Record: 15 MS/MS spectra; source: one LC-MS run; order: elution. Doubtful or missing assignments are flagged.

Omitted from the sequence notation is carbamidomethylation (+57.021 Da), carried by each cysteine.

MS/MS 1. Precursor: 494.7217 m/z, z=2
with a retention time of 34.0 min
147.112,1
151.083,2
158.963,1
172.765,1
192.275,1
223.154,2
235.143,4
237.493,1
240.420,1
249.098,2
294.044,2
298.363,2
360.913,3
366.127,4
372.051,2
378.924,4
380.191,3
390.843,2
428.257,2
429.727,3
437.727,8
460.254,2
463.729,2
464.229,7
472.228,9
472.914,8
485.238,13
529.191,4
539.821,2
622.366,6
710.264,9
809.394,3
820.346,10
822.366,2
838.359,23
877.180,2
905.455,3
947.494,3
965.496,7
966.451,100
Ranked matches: no confident match

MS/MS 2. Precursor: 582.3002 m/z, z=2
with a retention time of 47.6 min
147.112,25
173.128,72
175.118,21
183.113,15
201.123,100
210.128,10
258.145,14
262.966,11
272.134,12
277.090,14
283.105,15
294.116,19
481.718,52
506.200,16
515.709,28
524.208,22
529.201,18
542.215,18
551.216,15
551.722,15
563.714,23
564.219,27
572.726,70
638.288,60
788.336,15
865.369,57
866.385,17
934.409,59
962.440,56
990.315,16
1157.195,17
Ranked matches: unknown

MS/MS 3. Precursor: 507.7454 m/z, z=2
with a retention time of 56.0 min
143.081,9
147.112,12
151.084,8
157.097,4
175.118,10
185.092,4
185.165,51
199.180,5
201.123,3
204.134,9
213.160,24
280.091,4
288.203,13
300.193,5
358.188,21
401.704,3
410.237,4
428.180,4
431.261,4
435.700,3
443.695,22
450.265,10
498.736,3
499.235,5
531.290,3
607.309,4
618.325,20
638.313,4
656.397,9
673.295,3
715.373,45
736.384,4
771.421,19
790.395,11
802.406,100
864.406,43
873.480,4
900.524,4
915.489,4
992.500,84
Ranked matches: unidentified
Part of the spectrum fits: VISPSNEIR/2 at m/z 507.78, with y1 175.12, b2 213.16, y2 288.20, b3 300.19, y4 531.29, y5 618.33, y6 715.37, y7 802.41, y8 915.49

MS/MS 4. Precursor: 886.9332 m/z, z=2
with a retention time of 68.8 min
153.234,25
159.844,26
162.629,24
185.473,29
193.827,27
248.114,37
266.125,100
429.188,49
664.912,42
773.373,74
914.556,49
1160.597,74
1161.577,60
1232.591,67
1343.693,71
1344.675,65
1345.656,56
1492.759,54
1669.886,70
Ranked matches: not identified

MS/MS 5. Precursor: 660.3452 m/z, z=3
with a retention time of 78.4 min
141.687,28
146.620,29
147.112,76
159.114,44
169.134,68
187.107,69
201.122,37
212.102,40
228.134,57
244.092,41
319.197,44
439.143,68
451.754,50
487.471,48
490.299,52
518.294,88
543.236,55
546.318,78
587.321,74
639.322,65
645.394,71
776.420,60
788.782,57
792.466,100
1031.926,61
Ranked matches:
* KVVYNPNEDQFVQVTAK (probable)
Modifications: none; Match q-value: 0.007
Fragment assignments: {"y1": 147.11, "y3": 319.20, "y5": 546.32, "y6": 645.39, "y7": 792.47, "b4": 490.30, "y2-NH3": 201.12, "y8-H2O²⁺": 451.75, "b5-NH3": 587.32}

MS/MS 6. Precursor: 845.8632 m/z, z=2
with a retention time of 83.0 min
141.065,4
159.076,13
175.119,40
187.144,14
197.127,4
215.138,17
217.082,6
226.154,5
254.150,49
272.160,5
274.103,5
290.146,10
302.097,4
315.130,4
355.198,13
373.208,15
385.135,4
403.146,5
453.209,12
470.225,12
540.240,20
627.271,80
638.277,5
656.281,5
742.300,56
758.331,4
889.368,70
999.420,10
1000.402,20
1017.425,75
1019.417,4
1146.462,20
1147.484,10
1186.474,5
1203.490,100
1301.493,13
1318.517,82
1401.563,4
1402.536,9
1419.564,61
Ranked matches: unknown

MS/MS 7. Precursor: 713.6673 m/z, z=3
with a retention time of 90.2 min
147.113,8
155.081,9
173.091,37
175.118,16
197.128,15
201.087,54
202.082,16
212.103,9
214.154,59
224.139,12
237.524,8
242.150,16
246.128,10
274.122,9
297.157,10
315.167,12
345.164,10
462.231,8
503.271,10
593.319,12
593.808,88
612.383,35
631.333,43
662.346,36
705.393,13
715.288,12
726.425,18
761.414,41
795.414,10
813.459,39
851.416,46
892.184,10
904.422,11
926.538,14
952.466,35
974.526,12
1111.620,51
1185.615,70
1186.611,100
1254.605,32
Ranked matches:
* AELGTFEHNTSTGYGAAWAR (probable)
Modifications: none; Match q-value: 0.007
Fragment assignments: {"y1": 175.12, "y4": 503.27, "y6": 631.33, "y8": 851.42, "y9": 952.47, "y12": 1254.61, "b2": 201.09, "y17-H2O²⁺": 904.42, "a2": 173.09}
Apparently also in the isolation window: QIPNNVVSLESAR/2 at m/z 713.89, with b2 242.15, y4 462.23, y6 662.35, y7 761.41, y9 974.53

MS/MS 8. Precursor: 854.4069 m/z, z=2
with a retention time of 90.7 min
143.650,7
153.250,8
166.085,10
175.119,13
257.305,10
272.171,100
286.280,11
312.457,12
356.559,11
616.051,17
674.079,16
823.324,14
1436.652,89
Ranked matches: no confident match

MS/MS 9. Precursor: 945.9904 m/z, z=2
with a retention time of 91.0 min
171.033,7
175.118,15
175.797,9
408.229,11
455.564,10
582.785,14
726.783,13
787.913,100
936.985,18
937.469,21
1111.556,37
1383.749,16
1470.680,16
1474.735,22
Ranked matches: unidentified

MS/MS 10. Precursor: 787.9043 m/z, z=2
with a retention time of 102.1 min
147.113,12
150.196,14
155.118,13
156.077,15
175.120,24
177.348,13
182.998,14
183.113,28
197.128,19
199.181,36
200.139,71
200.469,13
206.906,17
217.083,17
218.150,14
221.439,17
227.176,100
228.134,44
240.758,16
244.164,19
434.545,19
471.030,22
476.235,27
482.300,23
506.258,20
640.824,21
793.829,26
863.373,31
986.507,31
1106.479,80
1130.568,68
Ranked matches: unknown

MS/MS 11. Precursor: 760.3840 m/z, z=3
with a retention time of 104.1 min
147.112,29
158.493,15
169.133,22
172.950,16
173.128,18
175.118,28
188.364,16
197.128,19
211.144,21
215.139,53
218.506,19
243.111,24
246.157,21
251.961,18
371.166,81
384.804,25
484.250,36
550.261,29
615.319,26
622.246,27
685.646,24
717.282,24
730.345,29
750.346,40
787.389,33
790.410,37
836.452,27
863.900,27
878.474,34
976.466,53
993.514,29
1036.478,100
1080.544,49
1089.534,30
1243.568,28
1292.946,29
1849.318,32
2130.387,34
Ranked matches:
* NQQLPLTVSYVGQTAEGAQM[Oxidation]K (probable)
Modifications: oxidation on M20; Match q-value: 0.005
Fragment assignments: {"y1": 147.11, "y5": 550.26, "y7": 750.35, "y10": 1036.48, "b2": 243.11, "b3": 371.17, "b4": 484.25, "y8-CH4SO": 787.39}

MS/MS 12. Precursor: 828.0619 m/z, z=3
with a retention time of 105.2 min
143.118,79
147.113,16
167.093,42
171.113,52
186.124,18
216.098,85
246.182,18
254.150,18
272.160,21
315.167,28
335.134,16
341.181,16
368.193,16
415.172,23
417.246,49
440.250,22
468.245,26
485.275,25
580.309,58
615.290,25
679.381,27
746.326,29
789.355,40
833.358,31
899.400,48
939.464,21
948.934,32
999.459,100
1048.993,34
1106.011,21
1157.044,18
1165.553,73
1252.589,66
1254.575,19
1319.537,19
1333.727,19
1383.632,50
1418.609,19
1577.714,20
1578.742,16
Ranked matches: not identified

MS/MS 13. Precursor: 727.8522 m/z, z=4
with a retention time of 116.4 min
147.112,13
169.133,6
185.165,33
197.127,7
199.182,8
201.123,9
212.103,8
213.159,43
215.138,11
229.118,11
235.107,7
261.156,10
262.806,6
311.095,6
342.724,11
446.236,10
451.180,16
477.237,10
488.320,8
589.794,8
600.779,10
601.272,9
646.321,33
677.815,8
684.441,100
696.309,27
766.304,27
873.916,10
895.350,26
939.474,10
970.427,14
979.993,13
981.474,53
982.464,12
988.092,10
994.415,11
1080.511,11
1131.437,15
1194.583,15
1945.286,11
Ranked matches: unassigned

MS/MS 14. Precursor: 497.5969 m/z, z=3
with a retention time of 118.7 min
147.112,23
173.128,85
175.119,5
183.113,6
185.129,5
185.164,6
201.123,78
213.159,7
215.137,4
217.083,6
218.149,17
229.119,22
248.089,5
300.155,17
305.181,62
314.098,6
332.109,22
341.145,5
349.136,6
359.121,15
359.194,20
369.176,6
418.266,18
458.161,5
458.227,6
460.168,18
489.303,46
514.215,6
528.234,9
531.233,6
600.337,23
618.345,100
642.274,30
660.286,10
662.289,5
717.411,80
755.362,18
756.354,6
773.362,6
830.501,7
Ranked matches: unassigned

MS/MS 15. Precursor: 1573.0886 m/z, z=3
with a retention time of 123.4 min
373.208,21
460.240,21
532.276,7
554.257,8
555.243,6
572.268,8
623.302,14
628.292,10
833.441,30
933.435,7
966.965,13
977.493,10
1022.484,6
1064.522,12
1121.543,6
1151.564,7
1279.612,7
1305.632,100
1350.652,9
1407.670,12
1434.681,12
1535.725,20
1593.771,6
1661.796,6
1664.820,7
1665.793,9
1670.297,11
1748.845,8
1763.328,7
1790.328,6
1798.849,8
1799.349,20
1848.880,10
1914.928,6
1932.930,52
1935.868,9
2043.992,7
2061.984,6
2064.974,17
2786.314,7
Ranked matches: none found

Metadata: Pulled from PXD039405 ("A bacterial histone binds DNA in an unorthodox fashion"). Experimental condition: organism: Bdellovibrio bacteriovorus; material: cells; extract: whole cell extract; method: Q Exactive, HCD, 120 min gradient. The protease here was trypsin. For these spectra the fragmentation method was HCD.